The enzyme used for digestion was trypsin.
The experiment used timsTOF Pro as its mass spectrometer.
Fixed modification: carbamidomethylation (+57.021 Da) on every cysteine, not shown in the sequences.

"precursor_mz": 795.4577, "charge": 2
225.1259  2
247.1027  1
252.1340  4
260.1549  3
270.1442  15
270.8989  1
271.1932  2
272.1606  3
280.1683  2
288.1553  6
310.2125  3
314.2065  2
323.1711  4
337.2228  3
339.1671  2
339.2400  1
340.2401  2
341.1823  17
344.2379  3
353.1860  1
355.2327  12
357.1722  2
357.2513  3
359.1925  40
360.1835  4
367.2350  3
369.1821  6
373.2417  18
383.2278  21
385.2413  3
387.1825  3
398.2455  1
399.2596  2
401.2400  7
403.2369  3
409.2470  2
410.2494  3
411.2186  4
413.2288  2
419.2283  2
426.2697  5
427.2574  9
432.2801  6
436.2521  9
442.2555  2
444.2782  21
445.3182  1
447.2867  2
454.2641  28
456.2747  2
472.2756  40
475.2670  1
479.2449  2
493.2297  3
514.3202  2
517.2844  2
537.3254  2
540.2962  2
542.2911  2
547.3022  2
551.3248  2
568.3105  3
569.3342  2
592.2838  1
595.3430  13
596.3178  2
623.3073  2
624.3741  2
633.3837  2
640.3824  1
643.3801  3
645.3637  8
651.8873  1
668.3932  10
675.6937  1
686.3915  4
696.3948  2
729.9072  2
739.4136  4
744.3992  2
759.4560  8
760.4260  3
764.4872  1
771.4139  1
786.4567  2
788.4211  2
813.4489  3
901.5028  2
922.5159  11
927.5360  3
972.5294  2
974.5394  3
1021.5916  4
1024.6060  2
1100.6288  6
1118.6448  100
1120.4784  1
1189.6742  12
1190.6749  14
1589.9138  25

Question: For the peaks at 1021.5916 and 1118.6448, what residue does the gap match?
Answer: A residue mass of 97.0528, that of proline (P), matches the observed gap of 97.0532.

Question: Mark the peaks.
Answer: y10 at 1118.6448; b5 at 472.2756; int(SSIA) at 359.1925; b5-H2O at 454.2641; precursor at 1589.9138; a5 at 444.2782; b4-H2O at 383.2278; a4 at 373.2417; b3-H2O at 270.1442; y11 isotope at 1190.6749; y11++ at 595.3430; y11 at 1189.6742; y8 at 922.5159; b7 at 668.3932; y7 at 759.4560; b4 at 401.2400; y10-H2O at 1100.6288; b3 at 288.1553; y4 at 432.2801; y9 at 1021.5916; y13-H2O++ at 686.3915; int(SIA) at 272.1606; b8-H2O at 813.4489; y12-NH3++ at 643.3801; b6 at 569.3342; y5 at 547.3022; y3-NH3 at 314.2065; y14-H2O++ at 729.9072; precursor-H2O++ at 786.4567; b6-H2O at 551.3248; y12++ at 651.8873

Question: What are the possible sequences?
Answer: LSSIAPVYLVDTLAK
ID confidence: almost certain, 99%

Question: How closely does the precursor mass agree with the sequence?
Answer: Calculation gives m/z 795.4611, hence an error of -4.3 ppm.

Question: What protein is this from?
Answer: Periplasmic binding protein (Amuc_1928, B2UNM5), residues 120 to 134.